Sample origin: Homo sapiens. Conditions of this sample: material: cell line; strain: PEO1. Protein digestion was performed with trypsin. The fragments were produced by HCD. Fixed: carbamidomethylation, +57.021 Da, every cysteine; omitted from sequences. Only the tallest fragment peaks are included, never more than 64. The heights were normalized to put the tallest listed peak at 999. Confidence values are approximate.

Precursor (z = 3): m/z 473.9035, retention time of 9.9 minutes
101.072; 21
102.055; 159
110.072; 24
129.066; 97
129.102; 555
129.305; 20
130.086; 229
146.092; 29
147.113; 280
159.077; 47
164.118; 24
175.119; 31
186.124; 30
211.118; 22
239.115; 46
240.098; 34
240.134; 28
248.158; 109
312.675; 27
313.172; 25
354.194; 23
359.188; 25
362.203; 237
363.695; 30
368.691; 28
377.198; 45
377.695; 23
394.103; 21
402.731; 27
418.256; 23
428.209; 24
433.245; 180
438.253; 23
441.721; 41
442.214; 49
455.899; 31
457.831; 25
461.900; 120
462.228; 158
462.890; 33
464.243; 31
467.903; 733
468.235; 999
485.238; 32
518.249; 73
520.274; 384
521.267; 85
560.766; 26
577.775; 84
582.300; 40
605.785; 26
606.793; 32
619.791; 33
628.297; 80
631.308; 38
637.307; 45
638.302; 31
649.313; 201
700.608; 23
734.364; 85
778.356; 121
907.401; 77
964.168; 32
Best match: QQKKEEESAGGTK
Reliability: good, 90%
Modifications: none | Error: -8.1 ppm | Order taken from the database: none
Fragment matches: 147.11 = y1, 248.16 = y2, 362.20 = y4, 433.25 = y5, 520.27 = y6, 649.31 = y7, 778.36 = y8, 907.40 = y9, 518.25 = y10^2, 582.30 = y11^2, 637.31 = b12^2, 129.10 = y1-H2O, 130.09 = y1-NH3, 631.31 = y7-H2O, 239.12 = b2-H2O, 240.10 = b2-NH3, 312.68 = b5-H2O^2, 313.17 = b5-NH3^2, 377.20 = b6-H2O^2, 377.70 = b6-NH3^2, 441.72 = b7-H2O^2, 442.21 = b7-NH3^2, 485.24 = b8-H2O^2, 577.78 = b11-H2O^2, 628.30 = b12-H2O^2, 101.07 = a1, 467.90 = parent-H2O^3, 468.24 = parent-NH3^3, 129.07 = AG internal, 159.08 = SA internal, 102.06 = immonium E